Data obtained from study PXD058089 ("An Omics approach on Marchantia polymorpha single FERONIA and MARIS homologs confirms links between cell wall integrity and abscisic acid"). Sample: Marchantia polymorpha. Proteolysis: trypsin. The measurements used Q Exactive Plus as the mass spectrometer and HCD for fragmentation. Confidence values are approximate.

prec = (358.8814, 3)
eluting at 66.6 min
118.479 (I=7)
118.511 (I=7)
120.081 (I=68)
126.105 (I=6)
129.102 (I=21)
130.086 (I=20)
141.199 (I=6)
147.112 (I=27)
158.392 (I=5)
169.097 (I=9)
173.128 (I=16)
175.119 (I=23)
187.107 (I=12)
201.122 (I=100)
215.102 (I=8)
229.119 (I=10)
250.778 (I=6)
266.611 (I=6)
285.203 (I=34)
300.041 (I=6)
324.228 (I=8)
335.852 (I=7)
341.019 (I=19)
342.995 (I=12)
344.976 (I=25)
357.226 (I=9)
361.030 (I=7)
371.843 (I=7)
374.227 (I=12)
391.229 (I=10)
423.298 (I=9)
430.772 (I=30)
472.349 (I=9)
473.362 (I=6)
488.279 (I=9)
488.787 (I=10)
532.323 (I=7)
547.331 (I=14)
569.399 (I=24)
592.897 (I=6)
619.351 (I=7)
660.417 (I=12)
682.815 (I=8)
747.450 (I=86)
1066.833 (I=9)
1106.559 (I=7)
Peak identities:
* 147.112 = y(1) +K
* 391.229 = y(3) +PF
* 547.331 = y(4) +R
* 660.417 = y(5) +I
* 747.450 = y(6) +S
* 374.227 = y(6)++
* 430.772 = y(7)++ +L
* 488.279 = y(8)++ +D
* 215.102 = b(2) +VD
* 129.102 = y(1)-H2O
* 130.086 = y(1)-NH3
* 187.107 = a(2)
* 173.128 = LS-CO internal
* 201.122 = LS internal
* 229.119 = DL internal
* 357.226 = SIR internal
* 120.081 = F immonium
Possible sequences:
  VDLSIRPFK | 99%
Monoisotopic mass: 1073.6233 Da
Error: -0.9 ppm
Matched intensity: 61%
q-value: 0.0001
Neutral mass: 1073.622 Da